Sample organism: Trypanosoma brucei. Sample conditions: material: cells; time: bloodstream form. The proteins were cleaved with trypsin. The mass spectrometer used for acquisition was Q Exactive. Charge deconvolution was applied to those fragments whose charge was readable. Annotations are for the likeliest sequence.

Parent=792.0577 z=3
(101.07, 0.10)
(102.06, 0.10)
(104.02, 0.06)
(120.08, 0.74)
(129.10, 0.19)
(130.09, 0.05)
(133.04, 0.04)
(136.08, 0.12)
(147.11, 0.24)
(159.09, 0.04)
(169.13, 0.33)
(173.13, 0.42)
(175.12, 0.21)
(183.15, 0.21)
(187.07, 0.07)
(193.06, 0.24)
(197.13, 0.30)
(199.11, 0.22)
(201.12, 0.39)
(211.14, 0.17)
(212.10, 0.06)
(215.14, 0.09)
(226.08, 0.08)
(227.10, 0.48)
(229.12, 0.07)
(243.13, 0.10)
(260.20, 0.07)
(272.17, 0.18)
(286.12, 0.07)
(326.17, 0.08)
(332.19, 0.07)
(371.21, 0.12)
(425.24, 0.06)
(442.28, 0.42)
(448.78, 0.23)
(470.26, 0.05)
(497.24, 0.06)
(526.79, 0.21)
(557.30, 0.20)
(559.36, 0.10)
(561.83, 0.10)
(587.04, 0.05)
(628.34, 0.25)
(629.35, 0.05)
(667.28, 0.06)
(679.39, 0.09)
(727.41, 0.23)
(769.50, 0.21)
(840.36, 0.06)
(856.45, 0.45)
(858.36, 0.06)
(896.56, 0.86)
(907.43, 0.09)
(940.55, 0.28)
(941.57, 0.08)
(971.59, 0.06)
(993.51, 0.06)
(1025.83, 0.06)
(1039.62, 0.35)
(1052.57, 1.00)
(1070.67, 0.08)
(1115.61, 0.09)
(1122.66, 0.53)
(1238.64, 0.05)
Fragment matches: 1052.57 is y10, 120.08 is Imm-F, 856.45 is y8, 442.28 is y4, 628.34 is y6, 727.41 is y7, 175.12 is y1, 526.79 is y10++, 557.30 is y5, 272.17 is y2, 102.06 is a1, 326.17 is internal EPV, 226.08 is b2-H2O, 425.24 is internal PVEV, 497.24 is b5-H2O, 858.36 is b8-H2O, 1238.64 is y12
Hits:
#1 ENASLMTELFGEPVEVADGLPR, 90%
Calculated mass: 2373.1522 Da; Intensity explained: 36%; Bond coverage: 9 of 21; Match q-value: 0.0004; Source protein: Thymine dioxygenase JBP1 (JBP1, P86938); Protein's organism: Trypanosoma brucei; Order not shown by the fragments: E1-F10, G11-E12, P13-V14, G19-L20